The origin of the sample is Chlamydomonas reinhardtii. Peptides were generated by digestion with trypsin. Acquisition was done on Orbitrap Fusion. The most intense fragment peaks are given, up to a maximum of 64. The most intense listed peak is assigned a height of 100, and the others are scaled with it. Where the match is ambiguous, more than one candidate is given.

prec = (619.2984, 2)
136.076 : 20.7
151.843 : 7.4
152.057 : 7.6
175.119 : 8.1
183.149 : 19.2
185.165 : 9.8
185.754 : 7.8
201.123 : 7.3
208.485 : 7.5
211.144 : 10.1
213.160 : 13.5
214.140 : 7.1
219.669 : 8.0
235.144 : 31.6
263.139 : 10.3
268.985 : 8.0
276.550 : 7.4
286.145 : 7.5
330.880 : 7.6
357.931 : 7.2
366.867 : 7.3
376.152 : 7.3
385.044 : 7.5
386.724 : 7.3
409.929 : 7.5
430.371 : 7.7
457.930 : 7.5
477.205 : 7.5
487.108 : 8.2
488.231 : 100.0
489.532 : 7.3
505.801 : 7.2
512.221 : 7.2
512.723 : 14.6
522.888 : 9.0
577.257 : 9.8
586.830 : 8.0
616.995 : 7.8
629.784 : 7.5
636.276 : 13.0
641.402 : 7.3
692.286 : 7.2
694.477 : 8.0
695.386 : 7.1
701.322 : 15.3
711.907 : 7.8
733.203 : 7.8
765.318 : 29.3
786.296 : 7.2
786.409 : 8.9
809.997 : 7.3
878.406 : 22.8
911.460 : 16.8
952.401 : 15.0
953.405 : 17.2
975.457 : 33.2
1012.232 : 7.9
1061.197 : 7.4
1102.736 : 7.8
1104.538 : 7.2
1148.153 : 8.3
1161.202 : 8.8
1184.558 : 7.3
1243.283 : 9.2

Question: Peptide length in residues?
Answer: It has 10 residues.

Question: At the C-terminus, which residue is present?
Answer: Arginine (R).

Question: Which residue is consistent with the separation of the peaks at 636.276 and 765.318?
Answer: The separation is 129.042, consistent with glutamate (E) at residue mass 129.043.

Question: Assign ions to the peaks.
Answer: 136.076 = imm Y | 175.119 = y1 | 235.144 = a2 | 263.139 = b2 | 488.231 = y8++ | 636.276 = y5 | 701.322 = y6-CH4SO | 765.318 = y6 | 878.406 = y7 | 911.460 = y8-CH4SO | 975.457 = y8

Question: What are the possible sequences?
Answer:
* YVPLEAM[Oxidation]QDR (confidence 0.99)